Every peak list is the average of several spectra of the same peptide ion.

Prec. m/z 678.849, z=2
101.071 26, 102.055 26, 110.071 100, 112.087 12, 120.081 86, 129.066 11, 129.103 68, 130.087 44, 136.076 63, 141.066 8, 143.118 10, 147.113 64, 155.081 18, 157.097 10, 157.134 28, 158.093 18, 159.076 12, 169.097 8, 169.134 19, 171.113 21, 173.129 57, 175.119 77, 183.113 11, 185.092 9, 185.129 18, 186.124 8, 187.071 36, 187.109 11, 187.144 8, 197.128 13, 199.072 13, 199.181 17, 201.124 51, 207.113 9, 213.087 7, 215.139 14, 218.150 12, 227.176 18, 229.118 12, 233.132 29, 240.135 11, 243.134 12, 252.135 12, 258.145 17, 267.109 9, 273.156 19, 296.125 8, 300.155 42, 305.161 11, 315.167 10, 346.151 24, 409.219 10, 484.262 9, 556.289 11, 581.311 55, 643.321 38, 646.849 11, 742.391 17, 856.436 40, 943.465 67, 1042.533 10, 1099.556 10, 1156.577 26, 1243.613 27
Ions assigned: 175.119 = y1+; 409.219 = y3+; 556.289 = y4+; 643.321 = y5+; 742.391 = y6+; 856.436 = y7+; 943.465 = y8+; 1042.533 = y9+; 1099.556 = y10+; 1156.577 = y11+; 1243.613 = y12+; 201.124 = b2+; 258.145 = b3+; 315.167 = b4+; 158.093 = y1-NH3+; 305.161 = y2-NH3+; 183.113 = b2-H2O+; 240.135 = b3-H2O+; 173.129 = a2+; 112.087 = R-NH3 immonium; 120.081 = F immonium
Peptide matches:
  ISGGVSNVSFSFR - secure, 99%
Mods: none
Formula: C60H93N17O19
Share of listed intensity explained: 39%
Bond coverage: 11 of 12
Taxon: Escherichia coli
Order not fixed by the main ion series: S11-F12

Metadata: The sample analysed here came from Escherichia coli. The method of fragmentation was HCD.